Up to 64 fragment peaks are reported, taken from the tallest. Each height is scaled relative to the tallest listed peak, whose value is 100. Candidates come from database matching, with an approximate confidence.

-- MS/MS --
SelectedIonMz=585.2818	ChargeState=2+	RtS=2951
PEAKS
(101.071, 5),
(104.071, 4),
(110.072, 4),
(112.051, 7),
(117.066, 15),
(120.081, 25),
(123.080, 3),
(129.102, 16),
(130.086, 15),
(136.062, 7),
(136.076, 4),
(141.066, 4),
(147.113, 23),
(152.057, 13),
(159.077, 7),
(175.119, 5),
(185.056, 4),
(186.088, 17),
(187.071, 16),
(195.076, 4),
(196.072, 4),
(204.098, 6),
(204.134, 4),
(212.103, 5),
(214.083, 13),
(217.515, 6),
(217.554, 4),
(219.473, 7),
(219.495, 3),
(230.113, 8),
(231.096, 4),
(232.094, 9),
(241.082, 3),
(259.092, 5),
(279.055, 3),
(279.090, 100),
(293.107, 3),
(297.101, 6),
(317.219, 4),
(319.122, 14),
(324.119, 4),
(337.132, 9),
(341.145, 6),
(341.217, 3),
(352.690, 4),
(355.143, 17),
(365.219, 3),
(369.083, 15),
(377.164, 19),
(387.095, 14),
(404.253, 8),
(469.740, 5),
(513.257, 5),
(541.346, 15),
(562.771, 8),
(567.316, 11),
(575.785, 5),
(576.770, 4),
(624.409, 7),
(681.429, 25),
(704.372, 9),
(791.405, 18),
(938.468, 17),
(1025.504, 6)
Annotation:
| m/z | ion |
|---|---|
| 110.07 | H immonium |
| 117.07 | a1 |
| 120.08 | F immonium |
| 129.10 | y1-H2O |
| 130.09 | y1-NH3 |
| 136.08 | Y immonium |
| 147.11 | y1 |
| 204.10 | a2 |
| 214.08 | b2-H2O |
| 232.09 | b2 |
| 317.22 | y3 |
| 352.69 | y6++ |
| 404.25 | y4 |
| 469.74 | y8++ |
| 513.26 | y9++ |
| 567.32 | y5 |
| 576.77 | parent-NH3++ |
| 704.37 | y6 |
| 791.41 | y7 |
| 938.47 | y8 |
| 1025.50 | y9 |
First choice: [+57.0215]-SSFSHYSGLK
P(correct): 0.85
Alternative assignments: another sequence or form 0.15
Mods: carbamidomethylation on the N-terminus; Formula: C52H76N14O17; Calculated monoisotopic mass: 1168.5513 Da; Precursor error: -1.9 ppm; Share of listed intensity explained: 34%; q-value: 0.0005; Protein: SERPINE1 mRNA-binding protein 1 (SERBP1, Q8NC51); Residues: 202-211; Protein's organism: Homo sapiens; Precursor neutral mass: 1168.549 Da

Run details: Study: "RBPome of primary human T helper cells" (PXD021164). The sample under study is from Homo sapiens. The study maps RNA-binding proteins (the RBPome) of primary T helper cells by UV crosslinking followed by oligo-dT RNA interactome capture and orthogonal organic phase separation. This human RNA interactome capture subset compares UV-crosslinked with non-crosslinked CD4+ T cell blasts cultured under TH0 conditions from separate donors, plus one induced regulatory T cell sample. Sample conditions: material: CD4+ T helper cells (TH0 culture); treatment: UV crosslinking; extract: oligo-dT RNA interactome capture eluate, RNase treated. Proteolysis was carried out with trypsin. MS instrument: Q Exactive HF | fragmentation: HCD.